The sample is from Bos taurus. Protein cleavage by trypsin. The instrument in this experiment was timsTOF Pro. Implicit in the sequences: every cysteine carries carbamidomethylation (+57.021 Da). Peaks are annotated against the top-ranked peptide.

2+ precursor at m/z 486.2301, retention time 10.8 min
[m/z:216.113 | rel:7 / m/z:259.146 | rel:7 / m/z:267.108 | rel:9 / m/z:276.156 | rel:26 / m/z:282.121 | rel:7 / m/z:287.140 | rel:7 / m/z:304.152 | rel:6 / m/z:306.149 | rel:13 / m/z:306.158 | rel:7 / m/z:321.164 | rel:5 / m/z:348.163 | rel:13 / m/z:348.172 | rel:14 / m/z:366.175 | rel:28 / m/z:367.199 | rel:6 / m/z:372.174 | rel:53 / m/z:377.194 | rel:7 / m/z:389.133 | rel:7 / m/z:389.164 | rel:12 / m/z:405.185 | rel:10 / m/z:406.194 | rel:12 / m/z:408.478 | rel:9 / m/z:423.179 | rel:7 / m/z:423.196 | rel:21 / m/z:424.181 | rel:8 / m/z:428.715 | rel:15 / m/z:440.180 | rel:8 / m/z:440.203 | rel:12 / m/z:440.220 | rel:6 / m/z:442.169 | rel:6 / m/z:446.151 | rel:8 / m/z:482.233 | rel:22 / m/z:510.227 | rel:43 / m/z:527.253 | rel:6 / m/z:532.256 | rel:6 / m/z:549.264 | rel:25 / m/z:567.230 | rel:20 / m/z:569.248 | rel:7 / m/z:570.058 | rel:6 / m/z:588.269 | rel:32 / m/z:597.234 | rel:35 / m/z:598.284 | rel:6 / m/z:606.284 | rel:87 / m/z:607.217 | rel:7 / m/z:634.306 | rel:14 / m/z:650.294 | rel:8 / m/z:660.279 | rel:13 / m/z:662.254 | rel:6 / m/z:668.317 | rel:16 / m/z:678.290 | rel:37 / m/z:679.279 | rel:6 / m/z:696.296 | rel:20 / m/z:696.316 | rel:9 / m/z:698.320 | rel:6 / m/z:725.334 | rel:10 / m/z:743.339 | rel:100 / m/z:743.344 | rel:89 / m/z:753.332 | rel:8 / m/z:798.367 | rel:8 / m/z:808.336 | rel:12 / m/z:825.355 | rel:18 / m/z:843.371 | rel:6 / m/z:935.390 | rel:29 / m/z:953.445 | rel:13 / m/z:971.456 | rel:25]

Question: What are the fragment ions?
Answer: 276.156 [y2 +EK]; 549.264 [y4 +SW]; 606.284 [y5 +G]; 743.344 [y6 +H]; 372.174 [y6^2]; 428.715 [y7^2 +L]; 366.175 [b3 +DLH]; 423.196 [b4 +G]; 510.227 [b5 +S]; 825.355 [b7 +WE]; 588.269 [y5-H2O]; 725.334 [y6-H2O]; 348.163 [b3-H2O]; 405.185 [b4-H2O]; 678.290 [b6-H2O]; 482.233 [a5]; 971.456 [parent]

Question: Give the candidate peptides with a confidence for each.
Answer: DLHGSWEK
Conf.: secure
Alternative assignments: none

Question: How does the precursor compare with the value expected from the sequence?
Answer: The m/z calculates to 486.2327, so the error is -5.3 ppm.

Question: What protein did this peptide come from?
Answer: Oviduct-specific glycoprotein (OVGP1, Q28042), residues 211 to 218; it is shared, with other genes numbering 1.